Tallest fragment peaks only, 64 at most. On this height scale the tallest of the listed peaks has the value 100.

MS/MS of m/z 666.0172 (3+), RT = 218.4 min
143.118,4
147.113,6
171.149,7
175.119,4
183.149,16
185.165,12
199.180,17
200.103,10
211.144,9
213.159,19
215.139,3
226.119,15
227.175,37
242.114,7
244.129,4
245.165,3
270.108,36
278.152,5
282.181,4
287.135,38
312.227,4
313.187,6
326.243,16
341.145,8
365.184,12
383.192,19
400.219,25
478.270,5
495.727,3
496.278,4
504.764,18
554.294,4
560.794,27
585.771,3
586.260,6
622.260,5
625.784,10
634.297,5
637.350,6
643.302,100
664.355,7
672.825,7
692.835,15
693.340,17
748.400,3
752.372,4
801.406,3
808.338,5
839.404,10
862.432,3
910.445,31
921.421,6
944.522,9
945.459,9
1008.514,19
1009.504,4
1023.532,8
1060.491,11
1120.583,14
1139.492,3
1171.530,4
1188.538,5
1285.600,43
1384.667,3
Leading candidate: (+43.01)-DKLLVVPQDGSHWLSMK (confidence 0.99)
Precursor mass error: +2.5 ppm | Cleavages seen: 13 of 16 | Source protein: UDP-glucuronosyltransferase 1A6 (UGT1A6, P19224) | Residues whose order the peaks leave open: D1-K2, L4-V5, G10-S11
Matched peaks: 147.113 (y1+) | 185.165 (internal LV-CO) | 199.180 (internal LL-CO) | 213.159 (internal LV) | 226.119 (internal PQ) | 227.175 (internal LL) | 270.108 (b2-NH3+) | 278.152 (y2+) | 287.135 (b2+) | 312.227 (internal LVV) | 326.243 (internal LLV) | 341.145 (internal PQD) | 365.184 (y3+) | 383.192 (b3-NH3+) | 400.219 (b3+) | 478.270 (y4+) | 496.278 (b4-NH3+) | 585.771 (y10-H2O++) | 586.260 (y10-NH3++) | 622.260 (internal PQDGSH) | 634.297 (y11-H2O++) | 643.302 (y11++) | 664.355 (y5+) | 692.835 (y12++) | 693.340 (y12++ isotope) | 801.406 (y6+) | 945.459 (y8+) | 1060.491 (y9+) | 1171.530 (y10-NH3+) | 1188.538 (y10+) | 1285.600 (y11+) | 1384.667 (y12+)

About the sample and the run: Species of origin: Homo sapiens. The sample: strain: LoVo. Peptide fragmentation: HCD.